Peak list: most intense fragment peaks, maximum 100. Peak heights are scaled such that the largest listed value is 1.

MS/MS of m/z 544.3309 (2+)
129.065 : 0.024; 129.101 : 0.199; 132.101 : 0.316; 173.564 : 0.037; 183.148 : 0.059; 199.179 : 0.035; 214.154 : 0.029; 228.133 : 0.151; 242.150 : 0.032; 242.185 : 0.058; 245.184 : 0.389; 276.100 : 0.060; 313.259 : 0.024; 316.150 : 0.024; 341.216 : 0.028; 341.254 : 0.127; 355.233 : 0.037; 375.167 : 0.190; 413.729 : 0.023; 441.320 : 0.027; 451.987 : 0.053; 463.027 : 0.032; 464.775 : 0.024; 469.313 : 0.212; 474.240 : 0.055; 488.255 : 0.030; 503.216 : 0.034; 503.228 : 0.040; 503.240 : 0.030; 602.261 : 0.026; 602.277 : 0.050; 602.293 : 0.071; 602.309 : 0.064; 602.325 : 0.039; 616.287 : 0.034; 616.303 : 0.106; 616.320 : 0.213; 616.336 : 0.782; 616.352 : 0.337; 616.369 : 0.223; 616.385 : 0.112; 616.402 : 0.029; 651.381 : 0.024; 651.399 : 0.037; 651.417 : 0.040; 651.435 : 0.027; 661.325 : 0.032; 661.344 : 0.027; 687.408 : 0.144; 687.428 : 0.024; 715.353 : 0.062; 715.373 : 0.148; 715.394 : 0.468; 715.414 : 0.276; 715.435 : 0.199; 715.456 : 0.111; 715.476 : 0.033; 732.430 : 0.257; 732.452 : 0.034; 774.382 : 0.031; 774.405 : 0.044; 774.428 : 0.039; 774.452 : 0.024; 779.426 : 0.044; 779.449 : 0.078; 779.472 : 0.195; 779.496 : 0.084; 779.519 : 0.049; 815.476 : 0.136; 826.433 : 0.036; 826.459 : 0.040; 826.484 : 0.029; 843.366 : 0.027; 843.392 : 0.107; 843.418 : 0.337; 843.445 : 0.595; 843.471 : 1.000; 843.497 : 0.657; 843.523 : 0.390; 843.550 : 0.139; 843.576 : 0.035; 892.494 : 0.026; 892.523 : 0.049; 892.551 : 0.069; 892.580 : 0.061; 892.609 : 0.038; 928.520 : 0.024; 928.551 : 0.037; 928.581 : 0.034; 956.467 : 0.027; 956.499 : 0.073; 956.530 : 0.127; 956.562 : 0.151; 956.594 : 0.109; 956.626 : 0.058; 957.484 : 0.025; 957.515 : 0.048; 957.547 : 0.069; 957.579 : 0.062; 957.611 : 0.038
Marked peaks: y1 = 132.10; y2 = 245.18; b2 = 242.19; b3 = 341.25; b5 = 469.31; b6 = 616.35; b7 = 715.41; b8 = 843.47; b9 = 956.56; y3-H2O = 355.23; y5-NH3 = 602.33; b7-CH4SO = 651.42; b8-CH4SO = 779.47; b8-NH3 = 826.46; b8-NH3²⁺ = 413.73; a3 = 313.26; a5 = 441.32; a8 = 815.48; int(VGA) = 228.13; int(GAM(ox)) = 276.10; int(VQI) = 341.22; int(M(ox)VQ) = 375.17; int(M(ox)VQI) = 488.26
Peptide matches: {"KIVGAM(ox)VQII": "very high, 99%"}
Modified residues: oxidation on M6; Elemental formula: C49H90N12O13S; Theoretical neutral mass: 1086.6471 Da; Error: +0.1 ppm; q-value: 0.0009; Taxon: Homo sapiens; Precursor neutral mass: 1086.647 Da; Termini: one end was not made by the enzyme

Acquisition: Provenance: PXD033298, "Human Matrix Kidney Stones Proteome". Taxonomy: Homo sapiens. Stones ground on dry ice, extracted in guanidine HCl/EDTA, FASP with trypsin digestion, C18 and SDB-RPS StageTip cleanup; nanoLC-MS/MS on Orbitrap Fusion, EasySpray C18, positive mode DDA top 20 HCD. The sample: material: kidney matrix stone; clinical group: nephrolithiasis; extract: guanidine HCl/EDTA protein extract, tryptic digest. Proteolysis was carried out with trypsin. What were the spectra measured on? Orbitrap Fusion.